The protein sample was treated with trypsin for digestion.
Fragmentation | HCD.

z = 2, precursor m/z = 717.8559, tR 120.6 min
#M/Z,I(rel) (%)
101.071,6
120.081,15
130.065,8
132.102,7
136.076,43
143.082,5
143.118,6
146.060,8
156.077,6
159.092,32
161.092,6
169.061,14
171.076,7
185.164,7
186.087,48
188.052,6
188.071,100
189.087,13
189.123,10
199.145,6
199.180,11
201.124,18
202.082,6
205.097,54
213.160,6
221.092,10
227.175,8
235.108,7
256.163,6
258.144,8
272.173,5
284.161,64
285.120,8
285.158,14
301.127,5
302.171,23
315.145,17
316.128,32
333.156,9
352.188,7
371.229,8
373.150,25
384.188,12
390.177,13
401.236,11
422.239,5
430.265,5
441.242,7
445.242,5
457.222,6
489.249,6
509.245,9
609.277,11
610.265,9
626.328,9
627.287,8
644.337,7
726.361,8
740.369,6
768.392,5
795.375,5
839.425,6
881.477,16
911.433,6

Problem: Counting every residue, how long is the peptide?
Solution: Length: 13 residues.

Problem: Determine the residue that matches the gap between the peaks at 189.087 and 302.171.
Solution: The difference is 113.084, which corresponds to leucine or isoleucine (L/I), residue mass 113.084.

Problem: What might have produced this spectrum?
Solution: STIVGWNSTVGQW
Reliability: 0.99
Alternative assignments: none close

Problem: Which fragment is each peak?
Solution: imm(Q) 101.071; imm(W) 159.092; a2 161.092; b2-H2O 171.076; b2 189.087; y1 205.097; int TVG 258.144; b3-H2O 284.161; int VGQ 285.158; b3 302.171; y2-H2O 315.145; y2-NH3 316.128; y2 333.156; int TIVG 371.229; y3-NH3 373.150; y3 390.177; b4 401.236; int VGWN 457.222; y4 489.249; b6-H2O 626.328; b6 644.337; b7-H2O 740.369